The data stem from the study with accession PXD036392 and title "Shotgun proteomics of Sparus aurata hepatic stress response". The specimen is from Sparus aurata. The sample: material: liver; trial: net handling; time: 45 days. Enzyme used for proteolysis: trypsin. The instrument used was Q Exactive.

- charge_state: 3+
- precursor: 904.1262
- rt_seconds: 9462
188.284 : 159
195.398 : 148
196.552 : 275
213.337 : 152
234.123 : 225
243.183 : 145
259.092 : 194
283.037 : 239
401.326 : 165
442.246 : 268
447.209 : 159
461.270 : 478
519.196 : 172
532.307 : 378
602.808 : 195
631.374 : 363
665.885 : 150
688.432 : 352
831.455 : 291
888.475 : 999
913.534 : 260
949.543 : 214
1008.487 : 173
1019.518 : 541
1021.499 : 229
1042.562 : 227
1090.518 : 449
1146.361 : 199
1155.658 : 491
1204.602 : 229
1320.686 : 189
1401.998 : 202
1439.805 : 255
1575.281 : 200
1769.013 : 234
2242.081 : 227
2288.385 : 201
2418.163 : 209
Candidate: GPGTSFEFALTIVEELMGAEVASQVK
Assignment confidence: 90%
Alternatives: none in contention
Mods: none
Calculated mass: 2709.3571 Da
Explained intensity: 36%
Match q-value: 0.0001
Source protein: protein deglycase (PARK7, A0A671VZE2)
Protein positions: 157-182
Organism: Sparus aurata
Fragment assignments:
888.475,y9
1019.518,y10
461.270,y4
1090.518,b11-H2O
532.307,y5
631.374,y6
831.455,y8
1320.686,b13